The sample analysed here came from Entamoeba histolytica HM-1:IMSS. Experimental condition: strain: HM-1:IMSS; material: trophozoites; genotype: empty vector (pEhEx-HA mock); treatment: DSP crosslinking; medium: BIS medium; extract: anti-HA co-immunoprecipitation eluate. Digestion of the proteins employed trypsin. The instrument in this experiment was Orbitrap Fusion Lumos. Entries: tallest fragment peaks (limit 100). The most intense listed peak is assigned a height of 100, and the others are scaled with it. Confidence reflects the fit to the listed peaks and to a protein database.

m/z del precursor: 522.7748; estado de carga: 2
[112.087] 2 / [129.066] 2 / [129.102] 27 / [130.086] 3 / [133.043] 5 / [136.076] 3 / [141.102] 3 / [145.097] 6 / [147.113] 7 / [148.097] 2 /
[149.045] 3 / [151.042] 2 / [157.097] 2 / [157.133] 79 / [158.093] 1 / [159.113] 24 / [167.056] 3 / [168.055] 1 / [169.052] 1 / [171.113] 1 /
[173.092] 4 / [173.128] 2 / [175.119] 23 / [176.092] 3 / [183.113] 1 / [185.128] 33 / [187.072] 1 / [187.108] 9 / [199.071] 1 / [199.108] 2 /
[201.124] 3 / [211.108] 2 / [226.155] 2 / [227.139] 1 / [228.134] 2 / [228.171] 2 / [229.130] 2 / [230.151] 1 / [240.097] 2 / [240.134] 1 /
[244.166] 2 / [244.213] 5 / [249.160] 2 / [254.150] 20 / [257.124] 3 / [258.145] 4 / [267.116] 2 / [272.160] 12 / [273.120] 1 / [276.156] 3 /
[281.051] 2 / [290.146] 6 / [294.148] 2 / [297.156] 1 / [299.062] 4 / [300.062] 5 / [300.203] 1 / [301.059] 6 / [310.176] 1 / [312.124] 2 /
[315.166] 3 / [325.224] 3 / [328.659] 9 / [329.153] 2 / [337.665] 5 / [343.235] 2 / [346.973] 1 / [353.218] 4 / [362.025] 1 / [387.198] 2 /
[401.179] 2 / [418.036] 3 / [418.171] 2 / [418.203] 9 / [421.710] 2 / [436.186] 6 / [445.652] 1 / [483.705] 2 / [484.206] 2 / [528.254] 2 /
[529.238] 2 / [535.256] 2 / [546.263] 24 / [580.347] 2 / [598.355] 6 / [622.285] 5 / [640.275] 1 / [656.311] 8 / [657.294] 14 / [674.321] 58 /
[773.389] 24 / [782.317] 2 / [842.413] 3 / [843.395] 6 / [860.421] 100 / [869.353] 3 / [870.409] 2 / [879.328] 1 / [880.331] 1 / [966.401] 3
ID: ALSVQQQDR, probability 99%
Mods: none | Elemental formula: C42H73N15O16 | Calculated monoisotopic mass: 1043.5360 Da | Explained intensity: 73% | Bonds covered: 7 of 8 | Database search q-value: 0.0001 | Protein: Endoplasmic reticulum chaperone BIP (EHI_199590, C4M770) | Organism: Entamoeba histolytica
Fragment annotation: immonium R-NH3 at 112.087, a2 at 157.133, y1-NH3 at 158.093, int. SV-CO at 159.113, int. LS-CO at 173.128, y1 at 175.119, int. LS-H2O at 183.113, b2 at 185.128, int. SV at 187.108, int. LS at 201.124, int. VQ at 228.134, int. QQ-CO at 229.130, a3 at 244.166, b3-H2O at 254.150, int. QQ at 257.124, b3 at 272.160, y2-NH3 at 273.120, y2 at 290.146, int. SVQ-H2O at 297.156, int. SVQ at 315.166, y5-H2O 2+ at 328.659, y5-NH3 2+ at 329.153, y5 2+ at 337.665, b4-H2O at 353.218, y6 2+ at 387.198, y3-NH3 at 401.179, y3 at 418.203, y7-H2O 2+ at 421.710, y4-H2O at 528.254, y4-NH3 at 529.238, y4 at 546.263, y5-H2O at 656.311, y5-NH3 at 657.294, y5 at 674.321, y6 at 773.389, y7-H2O at 842.413, y7-NH3 at 843.395, y7 at 860.421
Likely also present: ATVKPTPSC(cam)SVC(cam)EK, 3+, precursor 521.92. Ions: y1 at 147.113, b2 at 173.092, y2 at 276.156, y3 at 436.186, y4 at 535.256, b6 at 598.355, y5 at 622.285, y6 at 782.317, y7 at 869.353, y8 at 966.401